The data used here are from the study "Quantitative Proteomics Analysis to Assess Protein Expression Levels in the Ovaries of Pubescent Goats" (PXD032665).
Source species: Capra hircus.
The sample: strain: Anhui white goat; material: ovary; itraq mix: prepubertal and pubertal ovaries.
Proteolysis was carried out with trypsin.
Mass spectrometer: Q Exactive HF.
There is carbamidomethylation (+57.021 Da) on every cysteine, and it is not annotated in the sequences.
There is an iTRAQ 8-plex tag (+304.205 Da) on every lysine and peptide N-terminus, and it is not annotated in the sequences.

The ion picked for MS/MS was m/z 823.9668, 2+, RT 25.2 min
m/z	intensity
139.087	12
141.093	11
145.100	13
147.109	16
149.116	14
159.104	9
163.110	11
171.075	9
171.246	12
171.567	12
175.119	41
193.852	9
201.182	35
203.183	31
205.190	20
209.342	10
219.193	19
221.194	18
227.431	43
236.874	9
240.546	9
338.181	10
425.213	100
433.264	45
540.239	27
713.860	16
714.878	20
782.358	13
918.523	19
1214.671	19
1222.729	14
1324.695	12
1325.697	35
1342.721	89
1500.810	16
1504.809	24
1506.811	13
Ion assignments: 175.119 y1+; 338.181 y2+; 425.213 y3+; 540.239 y4+; 782.358 y6+; 1214.671 y7+; 433.264 b1+; 1222.729 b5+
Possible peptides: {"QKLEDSYR": 0.99}
Chemical formula: C58[13C]14H119N19[15N]2O22 | Calculated monoisotopic mass: 1645.9249 Da | Mass error: -3.5 ppm | Explained intensity: 32% | Bond coverage: 6 of 7 | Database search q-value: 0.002 | Order not fixed by the main ion series: L3-E4